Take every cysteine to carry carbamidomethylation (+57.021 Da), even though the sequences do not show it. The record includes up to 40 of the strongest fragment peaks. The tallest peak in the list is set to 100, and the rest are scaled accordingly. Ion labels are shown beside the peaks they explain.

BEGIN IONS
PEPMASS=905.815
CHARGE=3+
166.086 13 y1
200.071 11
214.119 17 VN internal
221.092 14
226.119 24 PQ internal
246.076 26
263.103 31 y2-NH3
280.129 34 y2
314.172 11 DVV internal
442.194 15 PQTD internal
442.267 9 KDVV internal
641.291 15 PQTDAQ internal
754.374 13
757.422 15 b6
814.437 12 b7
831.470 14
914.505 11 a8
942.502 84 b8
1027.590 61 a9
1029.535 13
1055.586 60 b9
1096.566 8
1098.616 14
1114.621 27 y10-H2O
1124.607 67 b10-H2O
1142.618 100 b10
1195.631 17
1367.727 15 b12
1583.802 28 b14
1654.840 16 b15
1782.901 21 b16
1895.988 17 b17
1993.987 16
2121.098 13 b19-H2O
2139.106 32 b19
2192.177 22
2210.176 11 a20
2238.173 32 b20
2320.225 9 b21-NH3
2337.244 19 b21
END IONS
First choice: KTIREEGQISPQTDAQLKDVVVNF
P(correct): 99%
Mods: none | Molecular formula: C118H195N33O40 | Monoisotopic mass: 2714.4239 Da | Backbone bonds with an ion: 15 of 23 | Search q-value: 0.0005 | Source protein: ATP synthase subunit alpha, mitochondrial (atp-1, Q9XXK1) | Residues: 509-532 | Neutral mass: 2714.423 Da | Residues the ladder does not order: K1-E6, P11-Q12, T13-D14, K18-D19

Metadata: Sample: Caenorhabditis elegans. Sample conditions: strain: syp-4::ha(ie29); gfp::cosa-1(meIs8); genotype: HA-tagged SYP-4, GFP-tagged COSA-1; material: meiotic nuclei from germline; time: young adult (48 hours after L1); medium: peptone-enriched nematode growth medium with E. coli OP50; treatment: bait: anti-HA antibody (SYP-4::HA); extract: anti-HA immunoprecipitation, in-gel digestion. The digest was prepared with chymotrypsin.